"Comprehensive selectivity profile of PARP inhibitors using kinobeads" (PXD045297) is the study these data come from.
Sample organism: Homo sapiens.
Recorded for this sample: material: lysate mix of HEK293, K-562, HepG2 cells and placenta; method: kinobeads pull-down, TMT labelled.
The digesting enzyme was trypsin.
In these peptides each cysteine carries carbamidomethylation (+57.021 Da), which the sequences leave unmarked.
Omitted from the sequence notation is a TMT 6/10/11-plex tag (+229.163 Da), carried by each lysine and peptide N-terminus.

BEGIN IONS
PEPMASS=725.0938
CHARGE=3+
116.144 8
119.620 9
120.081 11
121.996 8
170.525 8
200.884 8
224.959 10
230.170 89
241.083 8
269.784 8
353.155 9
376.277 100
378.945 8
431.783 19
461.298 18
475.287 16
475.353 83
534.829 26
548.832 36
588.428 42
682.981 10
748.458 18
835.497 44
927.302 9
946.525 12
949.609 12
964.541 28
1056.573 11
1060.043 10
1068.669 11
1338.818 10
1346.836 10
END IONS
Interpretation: KFQSFIESCLVK
How sure: 99%
Close rivals: none found
Mods: only the fixed ones | Molecular formula: C92[13C]12H168N19[15N]3O25S | Calculated monoisotopic mass: 2172.2585 Da | Explained intensity: 68% | Bonds covered: 8 of 11 | Order not fixed by the main ion series: K1-Q3, S4-F5
Fragment annotation: [(376.28, "y1"), (475.35, "y2"), (588.43, "y3"), (748.46, "y4"), (835.50, "y5"), (964.54, "y6"), (431.78, "b3²⁺"), (548.83, "b5²⁺"), (946.53, "y6-H2O"), (120.08, "Imm-F"), (230.17, "cleaved tag")]